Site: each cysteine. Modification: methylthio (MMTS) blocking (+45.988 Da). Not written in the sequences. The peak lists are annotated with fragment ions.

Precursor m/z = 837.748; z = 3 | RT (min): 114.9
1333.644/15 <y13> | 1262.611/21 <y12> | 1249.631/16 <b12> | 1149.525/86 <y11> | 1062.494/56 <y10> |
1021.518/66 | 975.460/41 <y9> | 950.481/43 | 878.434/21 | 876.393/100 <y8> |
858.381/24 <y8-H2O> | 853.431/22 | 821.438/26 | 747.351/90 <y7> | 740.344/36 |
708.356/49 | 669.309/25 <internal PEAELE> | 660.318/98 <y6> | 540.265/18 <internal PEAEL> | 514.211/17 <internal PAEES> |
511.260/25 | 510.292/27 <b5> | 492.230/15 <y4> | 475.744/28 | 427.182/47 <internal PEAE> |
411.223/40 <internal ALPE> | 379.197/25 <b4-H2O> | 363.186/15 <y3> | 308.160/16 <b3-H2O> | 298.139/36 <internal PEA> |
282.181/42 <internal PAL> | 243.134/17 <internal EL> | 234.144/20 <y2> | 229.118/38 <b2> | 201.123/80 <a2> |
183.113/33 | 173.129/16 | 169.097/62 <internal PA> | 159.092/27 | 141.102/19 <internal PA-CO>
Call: EVPALPEAELEALSSVESPAEESK (0.99)
Modified residues: none; Elemental formula: C108H175N25O43; Calculated mass: 2510.2276 Da; Intensity explained: 74%; Bond coverage: 13 of 23; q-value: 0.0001; Species: Marchantia polymorpha; Residues whose order the peaks leave open: E1-V2, P3-L5, P6-E11, P19-A20, S23-K24

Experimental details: The sample was prepared from Marchantia polymorpha. Proteins were digested with trypsin. Data were collected with HCD fragmentation on Orbitrap Exploris 480.